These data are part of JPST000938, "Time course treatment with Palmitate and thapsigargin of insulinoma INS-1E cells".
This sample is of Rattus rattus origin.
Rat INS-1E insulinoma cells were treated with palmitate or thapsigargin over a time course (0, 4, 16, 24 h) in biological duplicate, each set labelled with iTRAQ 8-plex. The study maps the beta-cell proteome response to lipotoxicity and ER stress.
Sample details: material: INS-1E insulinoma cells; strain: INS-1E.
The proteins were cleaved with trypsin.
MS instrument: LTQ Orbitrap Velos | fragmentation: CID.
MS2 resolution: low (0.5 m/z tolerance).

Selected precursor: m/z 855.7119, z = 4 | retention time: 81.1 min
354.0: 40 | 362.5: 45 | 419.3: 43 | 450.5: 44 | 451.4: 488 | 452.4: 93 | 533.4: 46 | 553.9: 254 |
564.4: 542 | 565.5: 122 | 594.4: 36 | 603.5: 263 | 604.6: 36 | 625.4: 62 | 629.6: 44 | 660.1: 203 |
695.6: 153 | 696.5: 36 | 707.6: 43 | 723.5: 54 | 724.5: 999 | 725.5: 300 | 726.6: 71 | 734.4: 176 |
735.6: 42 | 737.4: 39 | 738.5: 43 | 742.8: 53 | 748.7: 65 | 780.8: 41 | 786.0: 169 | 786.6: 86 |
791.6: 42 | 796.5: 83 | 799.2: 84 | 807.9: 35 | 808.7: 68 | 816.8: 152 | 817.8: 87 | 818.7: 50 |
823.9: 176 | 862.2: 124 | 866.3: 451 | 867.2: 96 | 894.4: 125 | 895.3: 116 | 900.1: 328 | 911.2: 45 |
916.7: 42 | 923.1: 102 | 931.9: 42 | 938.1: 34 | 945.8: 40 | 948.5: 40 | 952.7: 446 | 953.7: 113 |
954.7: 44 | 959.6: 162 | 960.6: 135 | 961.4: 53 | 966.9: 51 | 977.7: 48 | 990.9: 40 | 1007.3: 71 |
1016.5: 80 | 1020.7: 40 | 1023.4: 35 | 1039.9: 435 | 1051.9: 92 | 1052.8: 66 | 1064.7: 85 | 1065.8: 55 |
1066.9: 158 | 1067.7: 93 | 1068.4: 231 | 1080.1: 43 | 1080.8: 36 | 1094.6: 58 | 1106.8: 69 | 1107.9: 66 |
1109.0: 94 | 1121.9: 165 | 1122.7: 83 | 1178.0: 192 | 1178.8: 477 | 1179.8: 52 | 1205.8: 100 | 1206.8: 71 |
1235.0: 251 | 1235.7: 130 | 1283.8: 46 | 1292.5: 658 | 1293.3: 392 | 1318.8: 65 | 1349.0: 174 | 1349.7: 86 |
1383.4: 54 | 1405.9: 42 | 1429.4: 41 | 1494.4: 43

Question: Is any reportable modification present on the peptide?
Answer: Yes - an iTRAQ 8-plex tag on the N-terminus, carbamidomethylation on C23 and an iTRAQ 8-plex tag on K25.

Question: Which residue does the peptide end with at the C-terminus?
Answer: Lysine, symbol K.

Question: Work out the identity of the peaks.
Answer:
419.3  y(4)++
451.4  y(1)+
452.4  y(1)+ 13C
533.4  y(6)++
553.9  b(7)++
564.4  y(2)+
565.5  y(2)+ 13C
603.5  b(8)++
660.1  b(9)++
695.6  b(10)++ or y(16)-H2O+++
724.5  y(3)+
725.5  y(3)+ 13C
734.4  b(4)+
816.8  b(12)++
866.3  b(13)++
952.7  y(5)+
953.7  y(5)+ 13C
959.6  b(6)+
1016.5  y(15)++
1051.9  y(16)++
1106.8  b(7)+
1121.9  b(18)++
1178.0  b(19)++
1178.8  y(7)+
1179.8  y(7)+ 13C
1205.8  b(8)+
1206.8  b(8)+ 13C
1235.0  b(20)++
1292.5  b(21)++
1318.8  b(9)+
1349.0  b(22)++

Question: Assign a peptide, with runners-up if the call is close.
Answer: (+304.21)-LNSDPQFVLAQNVGTTHDLLDIC(+57.02)LK(+304.21) (very high)

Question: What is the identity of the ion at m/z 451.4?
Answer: The peak at m/z 451.4 is the ion y(1)+, which here means the last residue (K), charge 1+.

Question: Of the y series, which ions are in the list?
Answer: y1, y2, y3, y4, y5, y6, y7, y15 and y16.

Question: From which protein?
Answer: Bleomycin hydrolase (Blmh, P70645, Rattus norvegicus), residues 18 to 42.